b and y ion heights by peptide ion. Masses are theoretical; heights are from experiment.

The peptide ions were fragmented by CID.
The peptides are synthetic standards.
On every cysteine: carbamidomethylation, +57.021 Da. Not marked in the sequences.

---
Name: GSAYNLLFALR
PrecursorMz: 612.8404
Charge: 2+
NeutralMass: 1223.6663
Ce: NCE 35
mass_to_charge: [175.119,216.098,288.203,359.240,366.742,379.161,423.763,493.204,505.295,506.309,540.814,584.330,606.288,619.393,719.372,732.477,846.520,866.441,937.478,1009.583,1050.562,1080.620]
height: [4,1,21,41,1,7,1,5,11,100,20,30,2,59,22,28,43,19,13,15,21,3]
label: ["y1","b3","y2","y3","y6++","b4","y7++","b5","y8++","y4","y9++","y10++","b6","y5","b7","y6","y7","b8","b9","y8","b10","y9"]

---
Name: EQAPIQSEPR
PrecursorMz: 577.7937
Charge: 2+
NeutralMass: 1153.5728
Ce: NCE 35
mass_to_charge: [175.119,258.108,272.172,329.146,401.214,413.725,449.243,488.246,539.282,616.305,667.341,729.389,826.442,883.416,897.479]
height: [1,4,39,7,14,100,22,53,1,35,2,3,51,3,13]
label: ["y1","b2","y2","b3","y3","y7++","y8++","y4","b5","y5","b6","y6","y7","b8","y8"]

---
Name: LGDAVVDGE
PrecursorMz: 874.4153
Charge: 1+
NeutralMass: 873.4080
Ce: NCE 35
mass_to_charge: [286.140,320.109,357.177,419.177,456.245,518.246,555.314,589.283,670.341,704.310,727.362,761.331]
height: [9,3,10,13,46,7,68,5,100,6,20,7]
label: ["b3","y3","b4","y4","b5","y5","b6","y6","b7","y7","b8","y8"]

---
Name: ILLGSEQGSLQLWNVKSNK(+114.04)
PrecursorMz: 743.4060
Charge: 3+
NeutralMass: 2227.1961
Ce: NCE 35
mass_to_charge: [227.175,261.156,295.666,340.259,375.199,397.281,402.222,462.231,484.313,495.262,551.804,590.326,613.356,672.375,689.394,715.891,798.436,803.437,808.431,872.952,885.468,916.469,927.510,944.979,984.531,989.516,998.552,1001.521,1058.063,1102.600,1126.610,1230.659,1239.694]
height: [15,2,4,7,2,2,2,5,1,4,5,10,5,2,7,4,1,14,12,10,2,23,5,57,5,7,1,100,11,4,5,1,7]
label: ["b2","y1","y4++","b3","y2","b4","y6++","y3","b5","y7++","y8++","y4","b6","y10++","y5","y11++","b8","y6","y13++","y14++","b9","y15++","b17++","y16++","b18++","y7","b10","y17++","y18++","y8","b11","y9","b12"]

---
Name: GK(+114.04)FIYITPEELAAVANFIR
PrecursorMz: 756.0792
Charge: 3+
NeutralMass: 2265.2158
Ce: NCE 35
mass_to_charge: [288.203,300.167,360.214,362.195,418.737,431.251,435.271,447.235,469.261,487.793,517.787,549.314,552.314,560.319,582.308,616.835,620.352,646.830,665.362,703.372,715.886,719.420,723.382,738.890,772.428,774.409,790.457,823.943,836.466,853.959,859.462,861.494,910.501,916.483,937.514,974.578,984.035,990.017,1046.559,1103.621,1105.104,1163.609,1292.652,1329.716,1405.736]
height: [14,4,3,2,9,6,17,5,15,6,2,86,10,20,8,4,100,8,54,39,49,77,25,84,7,37,55,59,58,7,30,33,7,22,51,5,4,33,57,2,2,2,4,2,1]
label: ["y2","b2","y6++","b5++","b6++","y8++","y3","b3","b7++","y9++","b8++","y4","y10++","b4","b9++","y11++","y5","b10++","y12++","b11++","y13++","y6","b5","b12++","y14++","b13++","y7","b14++","b6","y15++","b15++","y8","y16++","b16++","b7","y9","y17++","b17++","b18++","y10","y18++","b9","b10","y12","b11"]

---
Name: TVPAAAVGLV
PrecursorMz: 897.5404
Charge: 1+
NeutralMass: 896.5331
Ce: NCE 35
mass_to_charge: [458.297,511.287,529.334,610.356,667.377,697.424,780.461]
height: [2,9,4,25,11,100,57]
label: ["y5","b6","y6","b7","b8","y8","b9"]

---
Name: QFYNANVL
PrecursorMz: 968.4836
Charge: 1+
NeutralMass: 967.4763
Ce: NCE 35
mass_to_charge: [553.241,624.278,693.357,738.321,837.389]
height: [7,13,23,23,100]
label: ["b4","b5","y6","b6","b7"]

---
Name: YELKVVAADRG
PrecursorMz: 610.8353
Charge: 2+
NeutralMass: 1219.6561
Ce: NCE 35
mass_to_charge: [232.140,245.124,293.113,347.167,402.237,406.197,408.240,418.204,437.755,464.782,489.242,495.269,529.304,534.292,573.319,588.310,633.361,687.378,732.429,803.466,815.473,874.503,928.557,989.530,1057.600]
height: [9,1,30,10,1,17,11,15,2,62,40,2,12,11,12,92,30,100,18,8,32,4,23,7,6]
label: ["y2","y5++","b2","y3","b7++","b3","y8++","y4","b8++","y9++","y5","b9++","y10++","b4","b10++","y6","b5","y7","b6","b7","y8","b8","y9","b9","y10"]

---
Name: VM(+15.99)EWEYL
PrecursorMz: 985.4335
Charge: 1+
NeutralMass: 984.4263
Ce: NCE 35
mass_to_charge: [376.154,562.233,610.287,691.276,739.330,854.339,886.365]
height: [5,17,5,46,6,100,1]
label: ["b3","b4","y4","b5","y5","b6","y6"]

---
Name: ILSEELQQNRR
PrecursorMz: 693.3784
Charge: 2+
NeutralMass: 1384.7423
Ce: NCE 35
mass_to_charge: [227.175,314.207,351.194,407.736,443.250,445.263,472.257,536.778,572.293,573.322,580.294,606.323,636.836,685.377,813.435,814.464,941.494,943.507,1055.537,1159.581,1211.638]
height: [11,8,3,64,3,3,100,17,25,8,44,6,28,83,6,11,3,3,19,6,39]
label: ["b2","b3","y5++","y6++","b4","y3","y7++","y8++","b5","y4","y9++","b10++","y10++","b6","b7","y6","b8","y7","b9","y9","b10"]

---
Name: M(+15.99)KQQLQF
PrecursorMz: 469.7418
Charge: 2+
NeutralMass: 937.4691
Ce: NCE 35
mass_to_charge: [166.086,276.138,294.145,323.173,387.202,396.224,404.196,407.229,532.255,535.287,645.339,663.346,773.397,791.441]
height: [21,16,14,11,100,7,8,22,17,5,28,5,35,2]
label: ["y1","b2","y2","b5++","b6++","y6++","b3","y3","b4","y4","b5","y5","b6","y6"]

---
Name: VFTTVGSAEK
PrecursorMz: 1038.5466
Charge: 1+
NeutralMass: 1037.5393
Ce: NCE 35
mass_to_charge: [347.193,348.192,434.225,449.239,491.246,548.308,590.314,605.329,691.362,692.361,763.398,792.410,892.441,939.478]
height: [8,2,27,5,100,10,48,3,48,6,8,59,19,15]
label: ["y3","b3","y4","b4","y5","b5","y6","b6","y7","b7","b8","y8","b9","y9"]

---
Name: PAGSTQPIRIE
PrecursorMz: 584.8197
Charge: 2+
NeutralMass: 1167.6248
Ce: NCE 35
mass_to_charge: [169.097,226.119,261.145,313.151,314.195,378.224,414.198,417.246,428.748,454.751,472.264,500.775,511.293,530.330,536.293,542.257,627.382,639.310,752.394,755.441,856.489,908.495,943.521,1000.542,1021.579,1071.579]
height: [2,8,4,7,1,8,6,29,3,45,6,8,46,17,25,37,100,10,17,44,21,11,7,36,6,12]
label: ["b2","b3","y2","b4","y5++","y6++","b5","y3","y7++","b9++","y8++","y9++","b10++","y4","y10++","b6","y5","b7","b8","y6","y7","b9","y8","y9","b10","y10"]